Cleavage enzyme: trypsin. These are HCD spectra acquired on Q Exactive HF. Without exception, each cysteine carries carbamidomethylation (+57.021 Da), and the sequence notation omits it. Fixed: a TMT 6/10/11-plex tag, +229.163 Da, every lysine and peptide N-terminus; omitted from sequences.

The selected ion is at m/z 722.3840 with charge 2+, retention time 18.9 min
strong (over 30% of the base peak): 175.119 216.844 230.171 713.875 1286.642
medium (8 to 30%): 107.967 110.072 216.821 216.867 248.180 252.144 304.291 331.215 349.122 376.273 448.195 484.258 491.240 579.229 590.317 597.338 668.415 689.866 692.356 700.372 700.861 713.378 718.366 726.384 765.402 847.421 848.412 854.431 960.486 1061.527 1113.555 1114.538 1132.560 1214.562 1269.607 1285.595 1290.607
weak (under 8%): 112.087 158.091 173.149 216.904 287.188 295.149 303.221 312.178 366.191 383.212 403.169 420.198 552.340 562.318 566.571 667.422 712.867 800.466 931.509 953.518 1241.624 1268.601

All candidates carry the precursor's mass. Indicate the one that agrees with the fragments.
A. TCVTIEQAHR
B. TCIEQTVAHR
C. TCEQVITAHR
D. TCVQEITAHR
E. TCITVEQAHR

D, peptide TCVQEITAHR. The number of matched b and y ions is 9 for A, 7 for B, 11 for C, 15 for D and 7 for E.

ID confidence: 99%
Matched peaks:
m/z 175.119: y1
m/z 713.875: precursor-NH3++
m/z 713.378: precursor-H2O++
m/z 110.072: imm H
m/z 1113.555: y9
m/z 700.372: b4-H2O
m/z 847.421: b5
m/z 1132.560: b8
m/z 331.215: b1
m/z 597.338: y5
m/z 854.431: y7
m/z 960.486: b6
m/z 491.240: b2
m/z 1061.527: b7
m/z 590.317: b3
m/z 718.366: b4
m/z 484.258: y4
m/z 726.384: y6
m/z 295.149: y2-NH3
m/z 383.212: y3
m/z 312.178: y2
m/z 562.318: a3
m/z 112.087: imm R-NH3
m/z 303.221: a1
m/z 953.518: y8
m/z 158.091: y1-NH3
m/z 366.191: y3-NH3